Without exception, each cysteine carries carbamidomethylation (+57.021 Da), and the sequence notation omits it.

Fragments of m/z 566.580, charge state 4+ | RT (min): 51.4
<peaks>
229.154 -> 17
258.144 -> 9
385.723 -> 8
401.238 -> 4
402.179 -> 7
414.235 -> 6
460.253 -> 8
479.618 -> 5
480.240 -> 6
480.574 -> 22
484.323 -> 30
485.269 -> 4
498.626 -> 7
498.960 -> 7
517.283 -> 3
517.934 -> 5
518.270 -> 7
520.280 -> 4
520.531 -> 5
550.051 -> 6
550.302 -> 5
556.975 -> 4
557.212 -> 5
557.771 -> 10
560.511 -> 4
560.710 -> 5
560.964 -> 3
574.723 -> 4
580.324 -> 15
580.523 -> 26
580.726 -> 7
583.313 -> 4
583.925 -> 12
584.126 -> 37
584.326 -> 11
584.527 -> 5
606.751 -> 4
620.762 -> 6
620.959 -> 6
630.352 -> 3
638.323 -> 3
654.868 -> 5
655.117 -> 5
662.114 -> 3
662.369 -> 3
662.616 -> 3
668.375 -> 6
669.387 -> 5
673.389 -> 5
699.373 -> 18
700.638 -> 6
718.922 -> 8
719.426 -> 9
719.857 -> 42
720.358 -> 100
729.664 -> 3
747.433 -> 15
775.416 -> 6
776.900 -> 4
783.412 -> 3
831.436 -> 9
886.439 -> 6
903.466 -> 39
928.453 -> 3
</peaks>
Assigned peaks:
y7: 673.39
y8++: 385.72
y9++: 414.24
b13++: 669.39
b14++: 718.92
b14+++: 479.62
b15++: 747.43
b15+++: 498.63
y4-NH3: 401.24
b15+++ 13C: 498.96
b14++ 13C: 719.43
Putative peptide: TAVGARIPKGCLLVGPPGTGKTL, probability 0.60
Precursor neutral mass: 2262.291 Da

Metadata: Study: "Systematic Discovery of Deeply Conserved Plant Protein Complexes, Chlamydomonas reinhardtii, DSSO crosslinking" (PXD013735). The sample originates from Chlamydomonas reinhardtii. The sample: run type: fraction series; strain: UTEX 90; material: whole-cell native extract; treatment: DSSO crosslinking (0.5 mM, 1 hour); extract: size exclusion chromatography fraction of native extract; fraction: SEC fraction 6. Cleaved with chymotrypsin. The instrument in this experiment was Orbitrap Fusion Lumos; ions were fragmented by CID.